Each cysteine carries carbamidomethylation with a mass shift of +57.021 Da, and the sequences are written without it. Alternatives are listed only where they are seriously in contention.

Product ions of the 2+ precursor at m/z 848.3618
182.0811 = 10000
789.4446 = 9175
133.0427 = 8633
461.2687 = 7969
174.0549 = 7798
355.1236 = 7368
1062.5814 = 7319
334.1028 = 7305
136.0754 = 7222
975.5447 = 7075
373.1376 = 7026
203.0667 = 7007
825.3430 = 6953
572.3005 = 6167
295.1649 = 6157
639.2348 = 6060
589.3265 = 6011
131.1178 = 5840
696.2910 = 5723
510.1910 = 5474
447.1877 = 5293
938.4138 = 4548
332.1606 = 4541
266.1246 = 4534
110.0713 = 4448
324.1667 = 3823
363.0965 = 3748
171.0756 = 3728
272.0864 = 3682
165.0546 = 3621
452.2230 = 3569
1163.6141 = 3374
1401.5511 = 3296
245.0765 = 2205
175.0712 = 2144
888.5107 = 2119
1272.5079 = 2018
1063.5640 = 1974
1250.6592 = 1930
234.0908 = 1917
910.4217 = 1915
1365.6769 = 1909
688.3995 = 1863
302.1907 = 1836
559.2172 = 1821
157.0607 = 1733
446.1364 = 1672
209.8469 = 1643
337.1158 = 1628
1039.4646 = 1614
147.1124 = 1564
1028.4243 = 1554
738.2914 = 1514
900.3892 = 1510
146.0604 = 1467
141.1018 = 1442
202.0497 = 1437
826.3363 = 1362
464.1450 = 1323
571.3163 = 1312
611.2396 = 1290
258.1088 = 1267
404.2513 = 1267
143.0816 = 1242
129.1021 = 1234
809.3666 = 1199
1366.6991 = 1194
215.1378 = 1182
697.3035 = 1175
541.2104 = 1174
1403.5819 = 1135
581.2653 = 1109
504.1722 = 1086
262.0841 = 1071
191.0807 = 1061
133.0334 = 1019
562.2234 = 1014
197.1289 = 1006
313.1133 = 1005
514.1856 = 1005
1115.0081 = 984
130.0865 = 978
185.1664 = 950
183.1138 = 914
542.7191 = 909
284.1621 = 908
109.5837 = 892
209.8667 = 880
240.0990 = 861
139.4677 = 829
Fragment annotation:
m/z 182.0811: y1 +Y
m/z 295.1649: y2 +L
m/z 203.0667: b2 +SD
m/z 363.0965: b3 +C
m/z 464.1450: b4 +T
m/z 900.3892: b8
m/z 1272.5079: b11 +QED
m/z 1401.5511: b12 +E
m/z 446.1364: b4-H2O
m/z 559.2172: b5-H2O
m/z 175.0712: a2
m/z 110.0713: imm H
m/z 133.0427: imm C(cam)
m/z 136.0754: imm Y
Best match: SDCTISVHQEDELY (confidence 0.99)
Chemical formula: C70H106N18O29S; Calculated mass: 1694.7094 Da; Precursor mass error: -0.2 ppm; Share of listed intensity explained: 22%; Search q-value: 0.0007; Observed mass: 1694.709 Da; Residues whose order the peaks leave open: S1-D2, I5-H8, Q9-D11

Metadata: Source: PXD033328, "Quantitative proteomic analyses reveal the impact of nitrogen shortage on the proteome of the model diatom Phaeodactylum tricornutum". The sample is from Phaeodactylum tricornutum. Conditions of this sample: strain: Pt1 CCMP2561; material: cells; time: 7 days. The digesting enzyme was trypsin. These are HCD spectra acquired on Q Exactive HF.